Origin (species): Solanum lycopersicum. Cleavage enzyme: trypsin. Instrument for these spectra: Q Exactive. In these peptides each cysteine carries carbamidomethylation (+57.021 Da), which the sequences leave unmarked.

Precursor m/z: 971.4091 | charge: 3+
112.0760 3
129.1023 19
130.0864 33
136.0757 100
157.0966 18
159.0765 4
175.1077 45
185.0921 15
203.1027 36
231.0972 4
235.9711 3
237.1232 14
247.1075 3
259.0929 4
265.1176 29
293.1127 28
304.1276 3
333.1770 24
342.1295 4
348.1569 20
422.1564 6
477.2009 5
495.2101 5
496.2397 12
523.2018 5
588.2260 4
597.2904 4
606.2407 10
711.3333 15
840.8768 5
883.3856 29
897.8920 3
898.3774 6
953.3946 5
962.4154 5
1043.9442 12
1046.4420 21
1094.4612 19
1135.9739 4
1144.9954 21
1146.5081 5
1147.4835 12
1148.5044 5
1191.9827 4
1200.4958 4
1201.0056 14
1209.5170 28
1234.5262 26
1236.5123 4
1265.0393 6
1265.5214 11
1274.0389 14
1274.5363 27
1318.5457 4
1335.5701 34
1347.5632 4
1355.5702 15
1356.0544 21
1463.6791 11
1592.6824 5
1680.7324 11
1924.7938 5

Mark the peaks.
333.1770 y(3) | 496.2397 y(4) | 597.2904 y(5) | 711.3333 y(6) | 883.3856 y(8) | 1046.4420 y(9) | 1147.4835 y(10) | 1234.5262 y(11) | 1335.5701 y(12) | 1463.6791 y(13) | 1592.6824 y(14) | 897.8920 y(16)++ | 962.4154 y(17)++ | 1094.4612 y(19)++ | 1144.9954 y(20)++ | 1209.5170 y(21)++ | 1274.0389 y(22)++ | 1355.5702 y(23)++ | 203.1027 b(2) | 495.2101 b(4) | 1043.9442 b(18)++ | 129.1023 y(1)-H2O | 130.0864 y(1)-NH3 | 1318.5457 y(12)-NH3 | 953.3946 y(17)-H2O++ | 1135.9739 y(20)-H2O++ | 1201.0056 y(21)-NH3++ | 1265.0393 y(22)-H2O++ | 1265.5214 y(22)-NH3++ | 185.0921 b(2)-H2O | 348.1569 b(3)-H2O | 477.2009 b(4)-H2O | 606.2407 b(5)-H2O | 1200.4958 b(21)-NH3++ | 175.1077 a(2) | 231.0972 int(ET) | 237.1232 int(TY-CO) | 247.1075 int(TY-H2O) | 259.0929 int(EE) | 265.1176 int(TY) | 293.1127 int(YE) | 422.1564 int(YEE) | 523.2018 int(TYEE) | 136.0757 immonium Y | 1274.5363 y(22)++ isotope

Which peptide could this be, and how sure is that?
TTYEETTYEDSEKTSTYGDNTYGEK (high)

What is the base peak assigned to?
m/z 136.0757 represents immonium Y, namely the immonium ion of tyrosine.

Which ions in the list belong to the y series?
y3, y4, y5, y6, y8, y9, y10, y11, y12, y13, y14, y16, y17, y19, y20, y21, y22 and y23.

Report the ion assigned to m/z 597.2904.
m/z 597.2904 is y(5): the last 5 residues (TYGEK), charge 1+.

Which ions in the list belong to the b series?
b2, b4 and b18.